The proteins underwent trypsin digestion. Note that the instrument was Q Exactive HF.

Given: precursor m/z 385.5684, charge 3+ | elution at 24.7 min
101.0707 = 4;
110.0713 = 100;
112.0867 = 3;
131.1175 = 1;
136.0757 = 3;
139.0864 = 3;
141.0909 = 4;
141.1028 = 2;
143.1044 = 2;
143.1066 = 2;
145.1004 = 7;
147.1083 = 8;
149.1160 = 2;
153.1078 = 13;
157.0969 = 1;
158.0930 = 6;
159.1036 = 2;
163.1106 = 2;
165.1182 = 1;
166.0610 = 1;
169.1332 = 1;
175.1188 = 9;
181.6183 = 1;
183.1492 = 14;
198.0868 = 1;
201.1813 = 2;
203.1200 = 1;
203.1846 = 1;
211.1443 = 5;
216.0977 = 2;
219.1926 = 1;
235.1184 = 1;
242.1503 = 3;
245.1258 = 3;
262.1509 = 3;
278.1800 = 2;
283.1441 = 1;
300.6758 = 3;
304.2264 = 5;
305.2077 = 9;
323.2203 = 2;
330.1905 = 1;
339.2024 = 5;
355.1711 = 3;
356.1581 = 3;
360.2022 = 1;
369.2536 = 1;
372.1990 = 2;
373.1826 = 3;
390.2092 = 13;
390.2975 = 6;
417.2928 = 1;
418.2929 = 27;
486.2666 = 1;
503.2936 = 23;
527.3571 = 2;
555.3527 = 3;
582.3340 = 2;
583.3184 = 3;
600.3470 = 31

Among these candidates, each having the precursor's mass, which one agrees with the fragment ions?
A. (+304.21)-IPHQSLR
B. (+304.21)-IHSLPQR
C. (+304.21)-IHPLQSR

Candidate C. Totals of matched b and y ions: 3 for A, 6 for B and 9 for C.

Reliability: very high, 99%
Peaks accounted for:
101.0707	Q immonium
110.0713	H immonium
112.0867	R-NH3 immonium
158.0930	y1-NH3
175.1188	y1
183.1492	internal-PL-CO
198.0868	internal-QS-H2O
211.1443	internal-PL
216.0977	internal-QS
235.1184	internal-HP
242.1503	internal-LQ
245.1258	y2-NH3
262.1509	y2
278.1800	b2++
300.6758	y5++
339.2024	internal-PLQ
360.2022	y6-H2O++
372.1990	y3-H2O
373.1826	y3-NH3
390.2092	y3
390.2975	a1
418.2929	b1
486.2666	y4-NH3
503.2936	y4
527.3571	a2
555.3527	b2
582.3340	y5-H2O
583.3184	y5-NH3
600.3470	y5